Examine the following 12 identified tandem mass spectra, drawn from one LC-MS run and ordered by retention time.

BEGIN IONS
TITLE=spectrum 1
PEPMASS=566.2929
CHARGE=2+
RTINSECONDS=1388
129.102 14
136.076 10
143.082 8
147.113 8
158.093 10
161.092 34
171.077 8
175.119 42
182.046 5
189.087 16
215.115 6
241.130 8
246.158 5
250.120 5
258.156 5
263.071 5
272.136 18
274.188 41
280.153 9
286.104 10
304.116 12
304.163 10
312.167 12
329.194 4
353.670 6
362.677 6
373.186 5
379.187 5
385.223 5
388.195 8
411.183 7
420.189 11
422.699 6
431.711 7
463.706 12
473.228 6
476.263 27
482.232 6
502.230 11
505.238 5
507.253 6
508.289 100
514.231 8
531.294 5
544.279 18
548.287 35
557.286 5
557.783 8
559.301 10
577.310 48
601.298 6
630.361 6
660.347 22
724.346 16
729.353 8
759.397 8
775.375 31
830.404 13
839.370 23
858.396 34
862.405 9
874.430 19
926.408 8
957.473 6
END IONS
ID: TRDEVQEVR
Confidence in the match: 0.99
Could also be: nothing close
Precursor mass error: +2.9 ppm
Backbone bonds with an ion: 7 of 8
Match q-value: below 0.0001
Order not shown by the fragments: T1-R2
Fragment matches: y1 (175.119); y2 (274.188); b7 (858.396); y7 (874.430); a7 (830.404); b4 (502.230); y1-NH3 (158.093); b2-NH3 (241.130); b6 (729.353); parent-NH3^2+ (557.783); y6 (759.397); y5 (630.361); b5 (601.298); y8-NH3^2+ (507.253); b8 (957.473); y4 (531.294); parent-H2O^2+ (557.286); b3 (373.186); b2 (258.156); y3-H2O (385.223)

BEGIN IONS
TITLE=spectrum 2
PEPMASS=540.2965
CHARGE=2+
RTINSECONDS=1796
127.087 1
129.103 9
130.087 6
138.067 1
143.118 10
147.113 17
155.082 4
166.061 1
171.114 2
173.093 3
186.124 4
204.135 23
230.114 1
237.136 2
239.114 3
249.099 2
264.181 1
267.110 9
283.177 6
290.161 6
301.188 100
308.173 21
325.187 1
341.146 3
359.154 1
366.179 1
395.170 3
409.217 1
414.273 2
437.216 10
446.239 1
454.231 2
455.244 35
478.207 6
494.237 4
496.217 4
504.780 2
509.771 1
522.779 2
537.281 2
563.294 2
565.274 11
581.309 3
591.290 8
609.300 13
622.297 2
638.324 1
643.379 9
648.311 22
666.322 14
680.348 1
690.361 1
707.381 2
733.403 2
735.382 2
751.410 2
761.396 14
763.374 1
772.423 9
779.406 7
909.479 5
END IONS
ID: AVHEGATIPGK
Confidence in the match: 0.99
Could also be: nothing close
Precursor mass error: +1.2 ppm
Backbone bonds with an ion: 10 of 10
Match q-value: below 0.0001
Order not shown by the fragments: none
Fragment matches: y3 (301.188); y9^2+ (455.244); y2 (204.135); b7-H2O (648.311); b3 (308.173); y1 (147.113); b7 (666.322); b8-H2O (761.396); b6 (565.274); a2 (143.118); b4 (437.216); y7 (643.379); y8 (772.423); y1-H2O (129.103); internal HE (267.110); b8 (779.406); y3-H2O (283.177); b3-H2O (290.161); y1-NH3 (130.087); y9 (909.479); y2-H2O (186.124); b5 (494.237); internal PG (155.082); internal HE-CO (239.114); internal HEGA (395.170); internal AT (173.093); a8 (751.410); b2 (171.114); y4 (414.273); y10^2+ (504.780); internal HE-H2O (249.099); internal VH (237.136); a6 (537.281); internal GAT (230.114); a4 (409.217); internal EGAT (359.154); y9-H2O^2+ (446.239); a7 (638.324); internal PG-CO (127.087); internal VHE (366.179)

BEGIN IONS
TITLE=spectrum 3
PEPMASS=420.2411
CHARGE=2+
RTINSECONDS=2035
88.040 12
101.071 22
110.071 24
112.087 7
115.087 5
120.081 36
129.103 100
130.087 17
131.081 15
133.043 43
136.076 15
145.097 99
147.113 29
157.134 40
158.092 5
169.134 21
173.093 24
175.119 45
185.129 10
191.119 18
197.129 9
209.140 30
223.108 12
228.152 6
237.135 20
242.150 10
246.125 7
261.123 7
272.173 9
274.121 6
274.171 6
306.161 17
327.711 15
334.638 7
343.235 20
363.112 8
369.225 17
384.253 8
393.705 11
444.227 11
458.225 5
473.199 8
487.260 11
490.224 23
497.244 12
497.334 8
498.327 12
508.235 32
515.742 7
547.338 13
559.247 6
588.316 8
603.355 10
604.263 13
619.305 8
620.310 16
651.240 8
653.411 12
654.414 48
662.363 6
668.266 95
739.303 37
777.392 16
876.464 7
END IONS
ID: HVPYPVK
Confidence in the match: 0.90
Could also be: nothing close
Precursor mass error: -2.9 ppm
Backbone bonds with an ion: 3 of 6
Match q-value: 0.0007
Order not shown by the fragments: H1-V2, P3-Y4, P5-V6
Fragment matches: y1-H2O (129.103); a2 (209.140); y1 (147.113); Imm-H (110.071); b2 (237.135); y3 (343.235); y1-NH3 (130.087); Imm-Y (136.076); y5 (603.355)

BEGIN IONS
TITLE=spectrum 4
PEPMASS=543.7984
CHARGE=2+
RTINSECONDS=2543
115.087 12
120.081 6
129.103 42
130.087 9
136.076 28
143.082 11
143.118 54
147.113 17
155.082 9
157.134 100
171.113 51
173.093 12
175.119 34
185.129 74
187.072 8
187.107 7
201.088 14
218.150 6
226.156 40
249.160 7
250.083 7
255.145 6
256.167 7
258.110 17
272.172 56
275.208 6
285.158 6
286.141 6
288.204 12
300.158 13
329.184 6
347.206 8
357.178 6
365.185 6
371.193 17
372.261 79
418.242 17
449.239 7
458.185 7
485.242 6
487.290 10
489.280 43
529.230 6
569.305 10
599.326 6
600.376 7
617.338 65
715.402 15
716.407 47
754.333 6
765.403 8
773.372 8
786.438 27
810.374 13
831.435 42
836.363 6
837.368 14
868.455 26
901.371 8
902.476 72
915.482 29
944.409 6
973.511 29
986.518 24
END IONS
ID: LAADVQAAATR
Confidence in the match: 0.99
Could also be: nothing close
Precursor mass error: -0.6 ppm
Backbone bonds with an ion: 9 of 10
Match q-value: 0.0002
Order not shown by the fragments: A9-T10
Fragment matches: a2 (157.134); b2 (185.129); y9 (902.476); y6 (617.338); y7 (716.407); y5 (489.280); y8 (831.435); y1 (175.119); y10 (973.511); internal AAD (258.110); y4 (418.242); b4 (371.193); internal AA-CO (115.087); internal AT (173.093); internal AA (143.082); internal AT-H2O (155.082); y3 (347.206); internal AD (187.072); b3 (256.167); internal AADV (357.178); y6-H2O (599.326); internal ADV (286.141)

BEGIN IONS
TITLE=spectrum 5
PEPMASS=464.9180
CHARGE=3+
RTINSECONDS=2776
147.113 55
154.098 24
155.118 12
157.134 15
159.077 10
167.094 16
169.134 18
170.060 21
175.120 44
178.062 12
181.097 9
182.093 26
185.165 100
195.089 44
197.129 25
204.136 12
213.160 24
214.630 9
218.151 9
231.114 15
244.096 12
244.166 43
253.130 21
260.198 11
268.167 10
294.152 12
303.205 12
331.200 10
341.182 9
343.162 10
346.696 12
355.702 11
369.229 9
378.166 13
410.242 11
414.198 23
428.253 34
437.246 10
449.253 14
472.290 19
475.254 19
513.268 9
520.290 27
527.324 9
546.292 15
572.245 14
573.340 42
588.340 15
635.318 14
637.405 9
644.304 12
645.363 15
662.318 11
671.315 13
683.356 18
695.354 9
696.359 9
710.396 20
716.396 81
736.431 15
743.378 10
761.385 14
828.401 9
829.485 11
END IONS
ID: IKEYEAAIEQAK
Confidence in the match: 0.90
Could also be: nothing close
Precursor mass error: +1.8 ppm
Backbone bonds with an ion: 4 of 11
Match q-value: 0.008
Order not shown by the fragments: I1-A7, E9-Q10
Fragment matches: y1 (147.113); y4 (475.254); y5 (588.340); y2 (218.151)

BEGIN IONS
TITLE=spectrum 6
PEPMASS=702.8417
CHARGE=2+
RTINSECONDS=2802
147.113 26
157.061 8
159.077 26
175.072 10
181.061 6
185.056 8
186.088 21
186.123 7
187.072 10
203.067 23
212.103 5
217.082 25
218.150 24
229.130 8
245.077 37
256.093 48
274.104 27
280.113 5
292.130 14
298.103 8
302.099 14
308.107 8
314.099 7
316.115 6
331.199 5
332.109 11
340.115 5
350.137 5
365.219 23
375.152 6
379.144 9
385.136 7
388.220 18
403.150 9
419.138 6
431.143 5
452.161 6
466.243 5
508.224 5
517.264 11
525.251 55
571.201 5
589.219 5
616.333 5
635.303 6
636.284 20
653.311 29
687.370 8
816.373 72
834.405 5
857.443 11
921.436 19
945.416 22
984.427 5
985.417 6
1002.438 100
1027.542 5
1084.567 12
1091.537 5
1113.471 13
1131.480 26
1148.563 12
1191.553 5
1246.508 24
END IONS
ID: GAGAGGLSM(+15.99)AVEGPSK
Confidence in the match: 0.90
Could also be: nothing close
Precursor mass error: -1.9 ppm
Backbone bonds with an ion: 11 of 15
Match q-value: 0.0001
Order not shown by the fragments: G1-G3, G6-L7, P14-S15
Fragment matches: y1 (147.113); b3 (186.088); y9 (921.436); y4 (388.220); y12 (1148.563); y12-CH4SO (1084.567); y9-CH4SO (857.443); y5 (517.264); y7 (687.370); y3 (331.199); y11-CH4SO (1027.542); y11 (1091.537); y8 (834.405); y6 (616.333); b7-H2O (466.243)
Looks chimeric with: ASDEGEYQC(+57.02)FAK (2+), giving b2 (159.077); y2 (218.150); b3 (274.104); y3 (365.219); b4 (403.150); y4 (525.251); y5 (653.311); y6 (816.373); y7 (945.416); y8 (1002.438); y9 (1131.480); y10 (1246.508)

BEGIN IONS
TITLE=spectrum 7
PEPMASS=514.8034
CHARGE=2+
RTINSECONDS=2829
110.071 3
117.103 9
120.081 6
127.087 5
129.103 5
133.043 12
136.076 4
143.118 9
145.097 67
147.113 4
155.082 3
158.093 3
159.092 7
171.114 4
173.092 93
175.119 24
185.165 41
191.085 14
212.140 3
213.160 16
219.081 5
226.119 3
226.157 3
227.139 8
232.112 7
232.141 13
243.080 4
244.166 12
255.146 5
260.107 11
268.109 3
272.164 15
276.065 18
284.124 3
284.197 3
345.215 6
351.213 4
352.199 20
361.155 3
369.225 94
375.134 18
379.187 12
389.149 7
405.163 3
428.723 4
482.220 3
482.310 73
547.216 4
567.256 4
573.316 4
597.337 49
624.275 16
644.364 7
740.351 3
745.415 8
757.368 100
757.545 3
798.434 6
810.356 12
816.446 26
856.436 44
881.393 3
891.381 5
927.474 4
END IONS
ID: VIATAVETPK
Confidence in the match: 0.90
Could also be: nothing close
Precursor mass error: +0.9 ppm
Backbone bonds with an ion: 6 of 9
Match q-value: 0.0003
Order not shown by the fragments: V1-I2, A5-E7
Fragment matches: a2 (185.165); y8 (816.446); b2 (213.160); y2 (244.166); y2-NH3 (227.139); y7 (745.415); y6 (644.364); y8-H2O (798.434); y3 (345.215); y1-H2O (129.103); y1 (147.113); b3 (284.197); y2-H2O (226.157)
Looks chimeric with: TAVC(+57.02)DIPPR (2+), giving b2 (173.092); y1 (175.119); y3 (369.225); y4 (482.310); b5 (547.216); y5 (597.337); y6 (757.368); y7 (856.436); y8 (927.474)

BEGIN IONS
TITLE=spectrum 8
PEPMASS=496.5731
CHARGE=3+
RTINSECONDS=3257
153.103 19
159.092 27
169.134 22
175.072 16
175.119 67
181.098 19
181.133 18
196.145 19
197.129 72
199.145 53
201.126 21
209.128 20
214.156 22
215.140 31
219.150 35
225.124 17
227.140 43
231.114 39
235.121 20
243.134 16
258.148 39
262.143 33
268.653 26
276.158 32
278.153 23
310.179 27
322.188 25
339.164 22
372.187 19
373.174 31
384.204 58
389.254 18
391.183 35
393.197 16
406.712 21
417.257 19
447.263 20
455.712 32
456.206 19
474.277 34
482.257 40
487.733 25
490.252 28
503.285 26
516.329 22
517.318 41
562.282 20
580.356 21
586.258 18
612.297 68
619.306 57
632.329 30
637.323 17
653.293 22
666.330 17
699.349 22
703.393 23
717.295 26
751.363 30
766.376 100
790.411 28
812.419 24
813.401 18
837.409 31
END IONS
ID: FVHPMPM(+15.99)ELQDK
Confidence in the match: 0.90
Could also be: nothing close
Precursor mass error: +1.8 ppm
Backbone bonds with an ion: 5 of 11
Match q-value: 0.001
Order not shown by the fragments: F1-H3, P4-M5, P6-M7, L9-Q10, D11-K12
Fragment matches: b5 (612.297); b3 (384.204); a2 (219.150); y2 (262.143); y3-NH3 (373.174); y5 (632.329); y4 (503.285); y7-CH4SO (812.419); y3-H2O (372.187)
Looks chimeric with: QLNFVDEK (2+), giving y2 (276.158); y3 (391.183); y4 (490.252); y5 (637.323); y6 (751.363)

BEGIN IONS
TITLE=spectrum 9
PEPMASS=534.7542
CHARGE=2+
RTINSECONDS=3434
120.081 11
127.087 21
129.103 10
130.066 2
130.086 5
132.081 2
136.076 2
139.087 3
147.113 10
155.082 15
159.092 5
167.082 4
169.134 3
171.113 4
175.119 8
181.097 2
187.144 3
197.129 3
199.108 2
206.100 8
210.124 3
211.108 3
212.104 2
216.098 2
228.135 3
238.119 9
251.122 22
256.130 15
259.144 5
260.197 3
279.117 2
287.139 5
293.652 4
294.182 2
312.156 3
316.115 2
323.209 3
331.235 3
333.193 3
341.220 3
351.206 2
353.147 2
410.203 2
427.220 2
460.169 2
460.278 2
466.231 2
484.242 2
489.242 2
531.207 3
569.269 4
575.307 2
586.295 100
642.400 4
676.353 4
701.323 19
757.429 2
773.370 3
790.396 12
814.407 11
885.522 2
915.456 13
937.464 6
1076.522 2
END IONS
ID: MFNTDEALK
Confidence in the match: 0.99
Could also be: nothing close
Precursor mass error: -1.8 ppm
Backbone bonds with an ion: 8 of 8
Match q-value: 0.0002
Order not shown by the fragments: none
Fragment matches: a2 (251.122); y7 (790.396); Imm-F (120.081); y1 (147.113); y1-H2O (129.103); y8 (937.464); y1-NH3 (130.086); y6 (676.353); y7-NH3 (773.370); y2 (260.197); y3 (331.235); y4 (460.278); b2 (279.117); internal DEA (316.115); y5 (575.307); internal NTDE (460.169)

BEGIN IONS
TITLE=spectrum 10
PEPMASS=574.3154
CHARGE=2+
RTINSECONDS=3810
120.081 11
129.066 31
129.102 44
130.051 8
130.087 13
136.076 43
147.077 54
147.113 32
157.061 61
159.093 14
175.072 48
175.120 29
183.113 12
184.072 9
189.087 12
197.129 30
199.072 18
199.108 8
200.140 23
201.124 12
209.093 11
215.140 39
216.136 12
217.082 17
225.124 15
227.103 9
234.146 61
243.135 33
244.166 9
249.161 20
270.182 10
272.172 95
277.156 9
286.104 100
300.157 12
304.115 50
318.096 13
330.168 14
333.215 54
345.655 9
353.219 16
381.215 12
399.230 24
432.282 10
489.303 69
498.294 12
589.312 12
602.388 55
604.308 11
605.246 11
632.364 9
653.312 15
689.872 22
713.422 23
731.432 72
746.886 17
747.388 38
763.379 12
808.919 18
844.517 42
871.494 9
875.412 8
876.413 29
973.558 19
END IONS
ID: SSEIEIGVVSK
Confidence in the match: 0.99
Could also be: nothing close
Precursor mass error: +2.6 ppm
Backbone bonds with an ion: 9 of 10
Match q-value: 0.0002
Order not shown by the fragments: none
Fragment matches: b3-H2O (286.104); y7 (731.432); y5 (489.303); y2 (234.146); b2-H2O (157.061); y6 (602.388); a2 (147.077); y3 (333.215); b3 (304.115); b2 (175.072); y1-H2O (129.102); y8 (844.517); internal EI-CO (215.140); internal EI (243.135); y1 (147.113); y7-H2O (713.422); y9 (973.558); internal SE-H2O (199.072); internal SE (217.082); internal EI-H2O (225.124); internal SEI (330.168); y1-NH3 (130.087); y2-H2O (216.136); internal EIG (300.157); internal SE-CO (189.087); y4 (432.282); internal IGV (270.182)

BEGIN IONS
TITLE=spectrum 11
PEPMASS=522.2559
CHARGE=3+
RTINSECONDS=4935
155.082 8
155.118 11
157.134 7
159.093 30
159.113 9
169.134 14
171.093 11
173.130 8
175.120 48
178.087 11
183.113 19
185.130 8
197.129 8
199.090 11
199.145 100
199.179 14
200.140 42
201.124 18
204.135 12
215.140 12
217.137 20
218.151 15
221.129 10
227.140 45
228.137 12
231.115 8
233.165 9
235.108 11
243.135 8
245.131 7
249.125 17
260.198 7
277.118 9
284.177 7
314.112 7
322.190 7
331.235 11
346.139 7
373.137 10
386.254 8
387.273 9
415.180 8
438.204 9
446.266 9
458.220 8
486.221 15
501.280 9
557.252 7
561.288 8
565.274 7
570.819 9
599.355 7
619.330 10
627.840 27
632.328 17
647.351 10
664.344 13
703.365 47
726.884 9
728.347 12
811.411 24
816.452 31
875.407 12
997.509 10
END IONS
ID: NLEFSVFYDKM(+15.99)R
Confidence in the match: 0.90
Could also be: nothing close
Precursor mass error: +4.3 ppm
Backbone bonds with an ion: 5 of 11
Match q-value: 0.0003
Order not shown by the fragments: N1-L2, E3-V6, D9-M11
Fragment matches: y1 (175.120); a2 (200.140); y6-CH4SO (811.411); y5-CH4SO (664.344); y5 (728.347); y6 (875.407); b2 (228.137); y8-CH4SO (997.509); y6^2+ (438.204); y4-CH4SO (501.280); y3-CH4SO (386.254); y4 (565.274)

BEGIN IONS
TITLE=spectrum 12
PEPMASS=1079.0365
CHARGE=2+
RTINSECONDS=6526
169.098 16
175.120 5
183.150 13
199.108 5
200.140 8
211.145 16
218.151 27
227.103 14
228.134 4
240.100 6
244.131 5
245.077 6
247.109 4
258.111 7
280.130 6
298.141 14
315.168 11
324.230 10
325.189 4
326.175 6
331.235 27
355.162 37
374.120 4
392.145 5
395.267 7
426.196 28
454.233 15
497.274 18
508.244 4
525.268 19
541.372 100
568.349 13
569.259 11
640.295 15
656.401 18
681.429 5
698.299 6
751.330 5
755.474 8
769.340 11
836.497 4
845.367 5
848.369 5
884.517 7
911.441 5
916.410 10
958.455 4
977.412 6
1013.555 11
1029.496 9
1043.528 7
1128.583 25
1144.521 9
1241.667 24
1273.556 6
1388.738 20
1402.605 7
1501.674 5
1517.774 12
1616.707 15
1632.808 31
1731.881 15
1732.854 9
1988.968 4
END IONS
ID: APEQVDEFLDEEVDPIIAK
Confidence in the match: 0.99
Could also be: nothing close
Precursor mass error: +2.8 ppm
Backbone bonds with an ion: 16 of 18
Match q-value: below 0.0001
Order not shown by the fragments: P15-I16, A18-K19
Fragment matches: y5 (541.372); internal PEQ (355.162); y14 (1632.808); b4 (426.196); y2 (218.151); y3 (331.235); y10 (1128.583); y11 (1241.667); y12 (1388.738); b5 (525.268); y6 (656.401); a5 (497.274); b2 (169.098); internal PI (211.145); internal PEQV (454.233); y15 (1731.881); b6 (640.295); b14 (1616.707); internal PE (227.103); b3 (298.141); internal PI-CO (183.150); y13 (1517.774); y9 (1013.555); b7 (769.340); internal PEQVD (569.259); b8 (916.410); internal PII (324.230); b10 (1144.521); b9 (1029.496); y7 (755.474); y2-H2O (200.140); internal EQ (258.111); y18^2+ (1043.528); y8 (884.517); internal PIIA (395.267); b12 (1402.605); internal PEQVDE (698.299); b11 (1273.556); b3-H2O (280.130); internal DE (245.077); internal EQ-H2O (240.100); b13 (1501.674); internal PE-CO (199.108); internal DEF (392.145); b7-H2O (751.330); internal DEE (374.120); internal QV (228.134); b5-NH3 (508.244); y17 (1988.968)

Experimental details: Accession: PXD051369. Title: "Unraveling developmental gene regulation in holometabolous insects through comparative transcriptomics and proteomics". Species: Bombyx mori. Proteins were subjected to digestion with trypsin. These are HCD spectra acquired on Orbitrap Exploris 480.